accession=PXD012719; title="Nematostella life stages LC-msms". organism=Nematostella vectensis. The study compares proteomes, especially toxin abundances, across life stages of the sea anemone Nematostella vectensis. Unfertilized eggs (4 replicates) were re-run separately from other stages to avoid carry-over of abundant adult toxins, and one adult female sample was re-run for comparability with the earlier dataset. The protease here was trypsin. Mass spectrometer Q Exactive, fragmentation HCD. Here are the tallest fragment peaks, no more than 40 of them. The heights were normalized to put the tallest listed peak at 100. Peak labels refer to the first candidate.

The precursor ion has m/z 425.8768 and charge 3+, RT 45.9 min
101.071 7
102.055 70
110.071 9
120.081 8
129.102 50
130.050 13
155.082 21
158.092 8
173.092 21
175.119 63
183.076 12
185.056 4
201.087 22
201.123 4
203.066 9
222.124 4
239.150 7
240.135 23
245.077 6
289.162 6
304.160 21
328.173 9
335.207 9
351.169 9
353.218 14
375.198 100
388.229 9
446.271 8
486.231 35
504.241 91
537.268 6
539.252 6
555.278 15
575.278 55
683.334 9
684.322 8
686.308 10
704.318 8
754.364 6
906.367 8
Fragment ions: {"y1": 175.119, "y2": 304.160, "y3": 375.198, "y4": 504.241, "y5": 575.278, "y6": 704.318, "y1-NH3": 158.092, "y4-H2O": 486.231, "y6-H2O": 686.308, "b2-H2O": 239.150, "b2-NH3": 240.135, "b2-H2O(2+)": 120.081, "b3-NH3": 353.218, "b5-NH3": 555.278, "b6-H2O": 683.334, "b6-NH3": 684.322, "b7-H2O": 754.364, "a1": 101.071, "int(EA-CO)": 173.092, "int(EA-H2O)": 183.076, "int(SD-H2O)": 185.056, "int(EA)": 201.087, "int(IS)": 201.123, "int(SD)": 203.066, "int(DE)": 245.077, "imm. E": 102.055}
Ranking:
1. QKISDEAEAER - 99%
Modified residues: none
Share of listed intensity explained: 79%
Backbone bonds with an ion: 6 of 10
Precursor neutral mass: 1274.609 Da